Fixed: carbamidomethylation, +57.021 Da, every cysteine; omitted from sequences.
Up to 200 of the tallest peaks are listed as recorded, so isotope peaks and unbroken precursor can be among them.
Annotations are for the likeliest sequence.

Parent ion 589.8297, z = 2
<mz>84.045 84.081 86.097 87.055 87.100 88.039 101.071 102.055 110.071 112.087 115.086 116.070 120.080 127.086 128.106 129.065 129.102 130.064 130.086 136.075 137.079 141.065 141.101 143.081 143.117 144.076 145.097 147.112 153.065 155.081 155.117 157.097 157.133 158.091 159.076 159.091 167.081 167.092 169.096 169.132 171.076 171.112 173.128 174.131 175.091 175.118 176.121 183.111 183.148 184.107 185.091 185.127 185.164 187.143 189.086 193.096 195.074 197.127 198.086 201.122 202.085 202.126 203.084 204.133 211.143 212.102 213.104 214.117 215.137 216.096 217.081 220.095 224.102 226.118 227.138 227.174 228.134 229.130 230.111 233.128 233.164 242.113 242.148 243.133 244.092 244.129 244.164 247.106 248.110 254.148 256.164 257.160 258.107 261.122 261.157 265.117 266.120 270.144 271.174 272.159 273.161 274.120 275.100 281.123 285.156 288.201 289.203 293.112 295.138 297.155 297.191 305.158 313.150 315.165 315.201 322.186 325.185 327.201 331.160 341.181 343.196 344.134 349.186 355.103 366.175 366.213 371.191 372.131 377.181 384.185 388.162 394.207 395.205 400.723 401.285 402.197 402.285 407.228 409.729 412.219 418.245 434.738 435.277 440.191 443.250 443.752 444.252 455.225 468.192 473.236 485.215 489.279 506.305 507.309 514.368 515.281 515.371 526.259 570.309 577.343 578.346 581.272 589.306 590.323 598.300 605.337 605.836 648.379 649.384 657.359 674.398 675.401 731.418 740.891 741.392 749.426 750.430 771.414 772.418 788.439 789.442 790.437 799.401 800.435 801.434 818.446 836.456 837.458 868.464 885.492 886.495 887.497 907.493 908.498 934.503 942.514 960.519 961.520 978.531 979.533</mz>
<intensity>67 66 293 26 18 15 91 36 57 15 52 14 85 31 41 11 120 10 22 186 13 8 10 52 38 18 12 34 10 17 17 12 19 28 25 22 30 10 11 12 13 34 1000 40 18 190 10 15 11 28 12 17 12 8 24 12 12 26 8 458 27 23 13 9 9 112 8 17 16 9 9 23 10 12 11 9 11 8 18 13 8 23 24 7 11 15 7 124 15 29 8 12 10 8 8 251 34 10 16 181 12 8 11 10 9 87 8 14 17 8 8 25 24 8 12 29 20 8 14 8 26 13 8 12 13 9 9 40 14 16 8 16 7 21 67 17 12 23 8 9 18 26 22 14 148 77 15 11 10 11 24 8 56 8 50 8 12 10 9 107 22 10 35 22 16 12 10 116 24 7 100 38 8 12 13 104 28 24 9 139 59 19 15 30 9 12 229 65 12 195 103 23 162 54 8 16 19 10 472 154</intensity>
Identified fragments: 86.097 = Imm-L/I | 87.100 = Imm-L/I isotope | 112.087 = Imm-R-17 | 115.086 = internal AA-28 | 120.080 = Imm-F | 141.065 = internal AS-18 | 143.081 = internal AA | 143.117 = internal VA-28 | 157.133 = internal AL-28 | 158.091 = y1-17 | 159.076 = internal AS | 171.076 = internal ST-18 | 171.112 = internal VA | 173.128 = a2 | 174.131 = a2 isotope | 175.118 = y1 | 176.121 = y1 isotope | 183.111 = b2-18 | 185.127 = internal AL | 189.086 = internal ST | 201.122 = b2 | 202.126 = b2 isotope | 212.102 = internal AAS-18 | 213.104 = internal AAS-18 isotope | 214.117 = internal AAA | 226.118 = internal TAA-18 | 230.111 = internal AAS | 233.164 = internal LF-28 | 242.148 = internal VAA | 244.129 = internal TAA | 244.164 = a3 | 254.148 = b3-18 | 256.164 = internal AAL | 261.157 = internal LF | 272.159 = b3 | 273.161 = b3 isotope | 305.158 = y2-17 | 315.165 = internal TAAA | 315.201 = a4 | 322.186 = y2 | 325.185 = b4-18 | 327.201 = internal AAAL | 331.160 = internal AAST | 343.196 = b4 | 366.213 = y7-18^2 | 409.729 = y8-18^2 | 412.219 = b5-18 | 418.245 = y3-17 | 489.279 = y4-17 | 506.305 = y4 | 507.309 = y4 isotope | 577.343 = y5 | 578.346 = y5 isotope | 648.379 = y6 | 649.384 = y6 isotope | 731.418 = y7-18 | 749.426 = y7 | 750.430 = y7 isotope | 818.446 = y8-18 | 836.456 = y8 | 837.458 = y8 isotope | 907.493 = y9 | 908.498 = y9 isotope | 960.519 = y10-18 | 961.520 = y10-18 isotope | 978.531 = y10 | 979.533 = y10 isotope
Proposed peptide: TVAASTAAALFR - high
Mods: none | Formula: C52H87N15O16 | Calculated monoisotopic mass: 1177.6455 Da | Precursor error: -0.6 ppm | Intensity explained: 56% | Species: Phaeodactylum tricornutum | Order not shown by the fragments: T1-V2, A9-L10
Probably co-isolated: EYPNCLILR (2+), giving 288.201 = y2 | 293.112 = b2 | 401.285 = y3 | 514.368 = y4 | 674.398 = y5 | 788.439 = y6 | 885.492 = y7

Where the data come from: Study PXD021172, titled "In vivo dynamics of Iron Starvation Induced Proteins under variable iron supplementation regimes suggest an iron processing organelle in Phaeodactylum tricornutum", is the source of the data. This one is from Phaeodactylum tricornutum. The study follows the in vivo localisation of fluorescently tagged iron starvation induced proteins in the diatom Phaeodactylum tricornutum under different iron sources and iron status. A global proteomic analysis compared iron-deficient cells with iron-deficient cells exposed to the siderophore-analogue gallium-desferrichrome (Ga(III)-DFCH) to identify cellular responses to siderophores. Sample details: material: cells. Protein cleavage by trypsin. The measurements were made on Q Exactive Plus.